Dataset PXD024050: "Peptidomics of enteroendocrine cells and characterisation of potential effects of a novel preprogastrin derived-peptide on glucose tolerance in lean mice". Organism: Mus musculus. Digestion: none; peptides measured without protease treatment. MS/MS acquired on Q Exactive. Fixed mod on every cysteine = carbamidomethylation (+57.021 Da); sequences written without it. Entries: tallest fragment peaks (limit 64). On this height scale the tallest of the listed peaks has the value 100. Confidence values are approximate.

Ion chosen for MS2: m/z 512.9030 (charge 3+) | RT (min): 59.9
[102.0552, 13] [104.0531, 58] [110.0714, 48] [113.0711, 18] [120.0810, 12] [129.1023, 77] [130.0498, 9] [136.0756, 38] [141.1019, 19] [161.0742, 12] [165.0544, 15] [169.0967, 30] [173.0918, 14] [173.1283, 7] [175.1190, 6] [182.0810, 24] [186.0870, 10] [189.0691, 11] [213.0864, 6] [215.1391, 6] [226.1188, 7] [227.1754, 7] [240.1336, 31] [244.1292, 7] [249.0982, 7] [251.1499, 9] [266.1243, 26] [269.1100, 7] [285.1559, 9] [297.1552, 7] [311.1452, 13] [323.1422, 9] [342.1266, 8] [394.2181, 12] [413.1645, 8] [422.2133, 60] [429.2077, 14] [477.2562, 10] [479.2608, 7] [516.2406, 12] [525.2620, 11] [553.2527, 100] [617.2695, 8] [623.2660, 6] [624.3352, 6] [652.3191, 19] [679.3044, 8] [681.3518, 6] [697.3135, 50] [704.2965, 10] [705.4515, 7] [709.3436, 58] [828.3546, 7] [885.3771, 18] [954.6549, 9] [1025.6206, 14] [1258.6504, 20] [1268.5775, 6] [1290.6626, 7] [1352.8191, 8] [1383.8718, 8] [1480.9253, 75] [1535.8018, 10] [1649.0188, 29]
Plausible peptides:
* HQGVMVGMGQKDSY: 0.99
Chemical formula: C64H101N19O21S2
Share of listed intensity explained: 53%
Bonds covered: 9 of 13
Measured neutral mass: 1535.687 Da
Residues whose order the peaks leave open: H1-Q2, G9-D12
Labelled peaks:
[102.0552, 13] [n/a] [104.0531, 58] [M immonium] [110.0714, 48] [H immonium] [113.0711, 18] [n/a] [120.0810, 12] [n/a] [129.1023, 77] [n/a] [130.0498, 9] [n/a] [136.0756, 38] [Y immonium] [141.1019, 19] [n/a] [161.0742, 12] [int GM-CO] [165.0544, 15] [n/a] [169.0967, 30] [n/a] [173.0918, 14] [n/a] [173.1283, 7] [n/a] [175.1190, 6] [n/a] [182.0810, 24] [y1] [186.0870, 10] [int QG] [189.0691, 11] [int GM] [213.0864, 6] [n/a] [215.1391, 6] [n/a] [226.1188, 7] [n/a] [227.1754, 7] [n/a] [240.1336, 31] [n/a] [244.1292, 7] [int KD] [249.0982, 7] [b2-NH3] [251.1499, 9] [n/a] [266.1243, 26] [b2] [269.1100, 7] [y2] [285.1559, 9] [int QGV] [297.1552, 7] [n/a] [311.1452, 13] [n/a] [323.1422, 9] [b3] [342.1266, 8] [n/a] [394.2181, 12] [a4] [413.1645, 8] [n/a] [422.2133, 60] [b4] [429.2077, 14] [int GQKD] [477.2562, 10] [n/a] [479.2608, 7] [n/a] [516.2406, 12] [n/a] [525.2620, 11] [a5] [553.2527, 100] [b5] [617.2695, 8] [n/a] [623.2660, 6] [y5-NH3] [624.3352, 6] [n/a] [652.3191, 19] [b6] [679.3044, 8] [y6-H2O] [681.3518, 6] [a7] [697.3135, 50] [y6] [704.2965, 10] [n/a] [705.4515, 7] [n/a] [709.3436, 58] [b7] [828.3546, 7] [y7] [885.3771, 18] [y8] [954.6549, 9] [n/a] [1025.6206, 14] [n/a] [1258.6504, 20] [n/a] [1268.5775, 6] [b12] [1290.6626, 7] [n/a] [1352.8191, 8] [n/a] [1383.8718, 8] [n/a] [1480.9253, 75] [n/a] [1535.8018, 10] [n/a] [1649.0188, 29] [n/a]